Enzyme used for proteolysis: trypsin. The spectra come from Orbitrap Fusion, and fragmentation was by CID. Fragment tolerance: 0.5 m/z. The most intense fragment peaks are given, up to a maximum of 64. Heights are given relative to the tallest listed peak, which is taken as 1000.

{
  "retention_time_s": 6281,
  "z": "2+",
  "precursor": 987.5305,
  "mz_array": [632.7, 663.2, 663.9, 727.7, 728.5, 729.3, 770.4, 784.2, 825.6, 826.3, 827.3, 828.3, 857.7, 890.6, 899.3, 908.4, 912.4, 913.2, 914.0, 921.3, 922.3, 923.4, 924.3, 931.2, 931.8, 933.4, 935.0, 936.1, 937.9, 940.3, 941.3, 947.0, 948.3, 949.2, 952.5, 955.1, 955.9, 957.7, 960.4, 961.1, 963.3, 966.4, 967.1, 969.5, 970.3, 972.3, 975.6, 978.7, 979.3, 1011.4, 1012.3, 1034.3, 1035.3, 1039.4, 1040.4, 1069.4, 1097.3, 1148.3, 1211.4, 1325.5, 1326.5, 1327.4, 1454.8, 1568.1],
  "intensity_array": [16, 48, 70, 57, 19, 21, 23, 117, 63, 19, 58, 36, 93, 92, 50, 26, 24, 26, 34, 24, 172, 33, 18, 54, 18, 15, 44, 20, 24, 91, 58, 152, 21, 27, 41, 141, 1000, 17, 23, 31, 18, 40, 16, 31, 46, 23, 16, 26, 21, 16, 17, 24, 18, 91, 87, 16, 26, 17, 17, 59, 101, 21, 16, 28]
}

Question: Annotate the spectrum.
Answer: 922.3 = b6-H2O, 940.3 = b6, 1039.4 = b7, 1325.5 = b10, 827.3 = b5, 941.3 = b6 isotope, 828.3 = b5 isotope, 912.4 = a6, 1034.3 = y9, 1035.3 = y9 isotope

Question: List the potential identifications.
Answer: (+229.16)-RVNEVIVGNDQLM(+15.99)EI
Reliability: 99%

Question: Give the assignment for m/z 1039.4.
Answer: The peak at m/z 1039.4 belongs to b7, i.e. the first 7 residues (RVNEVIV), charge 1+.

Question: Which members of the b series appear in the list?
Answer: b5, b6, b7 and b10.